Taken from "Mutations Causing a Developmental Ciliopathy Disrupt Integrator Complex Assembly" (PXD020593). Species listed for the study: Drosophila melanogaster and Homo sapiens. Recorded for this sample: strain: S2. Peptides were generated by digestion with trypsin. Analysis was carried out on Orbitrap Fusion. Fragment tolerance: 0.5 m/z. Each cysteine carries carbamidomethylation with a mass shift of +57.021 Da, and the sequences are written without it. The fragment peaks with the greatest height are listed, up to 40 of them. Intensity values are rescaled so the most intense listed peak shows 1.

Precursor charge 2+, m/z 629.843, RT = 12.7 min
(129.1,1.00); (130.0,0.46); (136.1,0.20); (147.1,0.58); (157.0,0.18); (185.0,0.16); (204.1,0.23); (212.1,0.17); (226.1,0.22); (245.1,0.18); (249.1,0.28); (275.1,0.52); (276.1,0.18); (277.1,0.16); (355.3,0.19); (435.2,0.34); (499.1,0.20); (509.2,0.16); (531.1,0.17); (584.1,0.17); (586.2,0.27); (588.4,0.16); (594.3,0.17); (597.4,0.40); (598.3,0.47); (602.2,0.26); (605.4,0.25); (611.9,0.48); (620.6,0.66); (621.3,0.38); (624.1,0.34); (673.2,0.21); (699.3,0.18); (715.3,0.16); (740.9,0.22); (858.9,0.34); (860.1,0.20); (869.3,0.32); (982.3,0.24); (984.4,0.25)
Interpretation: EFLHQTLDKK
How sure: fairly confident, 90%
Modifications: none
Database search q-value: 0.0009
Protein: Integrator complex subunit 4 (IntS4, Q9W3E1)
Protein positions: 372-381
Species: Drosophila melanogaster
Observed mass: 1257.671 Da
Order not fixed by the main ion series: E1-F2, L3-D8
Interpreted peaks: 129.1 y1-H2O, 147.1 y1, 249.1 a2, 275.1 y2, 435.2 y7^2+ or b7^2+, 499.1 a4, 509.2 b4-H2O, 586.2 y5-H2O, 620.6 prec-H2O^2+, 715.3 y6-NH3, 869.3 y7 or b7, 982.3 y8, 984.4 b8